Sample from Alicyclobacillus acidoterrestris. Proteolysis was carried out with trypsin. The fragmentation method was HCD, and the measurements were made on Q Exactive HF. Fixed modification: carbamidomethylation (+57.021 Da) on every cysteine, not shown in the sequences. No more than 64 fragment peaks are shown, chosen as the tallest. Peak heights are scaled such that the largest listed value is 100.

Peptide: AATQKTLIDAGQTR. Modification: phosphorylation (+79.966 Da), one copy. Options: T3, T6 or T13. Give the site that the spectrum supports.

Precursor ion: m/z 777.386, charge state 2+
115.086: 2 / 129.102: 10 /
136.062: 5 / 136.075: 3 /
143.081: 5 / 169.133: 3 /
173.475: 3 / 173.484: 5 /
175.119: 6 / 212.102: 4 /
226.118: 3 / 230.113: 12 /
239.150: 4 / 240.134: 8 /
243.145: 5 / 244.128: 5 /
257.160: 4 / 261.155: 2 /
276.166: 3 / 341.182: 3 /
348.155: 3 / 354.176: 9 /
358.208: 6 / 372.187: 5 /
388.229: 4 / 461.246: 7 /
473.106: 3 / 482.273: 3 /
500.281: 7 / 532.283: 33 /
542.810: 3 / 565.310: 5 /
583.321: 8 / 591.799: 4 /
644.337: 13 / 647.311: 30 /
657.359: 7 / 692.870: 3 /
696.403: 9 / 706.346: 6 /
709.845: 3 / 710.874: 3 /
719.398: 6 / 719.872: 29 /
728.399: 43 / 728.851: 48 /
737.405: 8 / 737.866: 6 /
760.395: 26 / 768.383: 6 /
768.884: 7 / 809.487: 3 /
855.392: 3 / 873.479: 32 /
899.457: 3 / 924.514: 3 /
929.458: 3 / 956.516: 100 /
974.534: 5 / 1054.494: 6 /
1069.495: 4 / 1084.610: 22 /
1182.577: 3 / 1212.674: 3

The site of modification is T6; the peptide is AATQKT(+79.97)LIDAGQTR. Compatible with b3 at 244.128, b5 at 500.281 and y9 at 1054.494: T6. Not compatible: T3. Take y5 at 532.283, y7 at 760.395 and y8 at 873.479: this evidence fits T6 and not T13.

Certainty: very high, 99%
Interpreted peaks: y1 175.119, y2 276.166, y4 461.246, y5 532.283, y6 647.311, y7 760.395, y8 873.479, y9 1054.494, y10 1182.577, y10 2+ 591.799, y12 2+ 706.346, b2 143.081, b3 244.128, b4 372.187, b5 500.281, y9-H3PO4 956.516, y10-H3PO4 1084.610, y10-H3PO4 2+ 542.810, y11-H3PO4 1212.674, y12-H3PO4 2+ 657.359, b3-H2O 226.118, b4-H2O 354.176, b5-H2O 482.273, b6-H3PO4 583.321, b7-H3PO4 696.403, b8-H3PO4 809.487, b9-H3PO4 924.514, a2 115.086, parent-H3PO4 2+ 728.399, parent-H2O 2+ 768.383, TQ-H2O internal 212.102, TQ internal 230.113, QK internal 257.160, TQK internal 358.208, parent-H2O 2+ M+1 768.884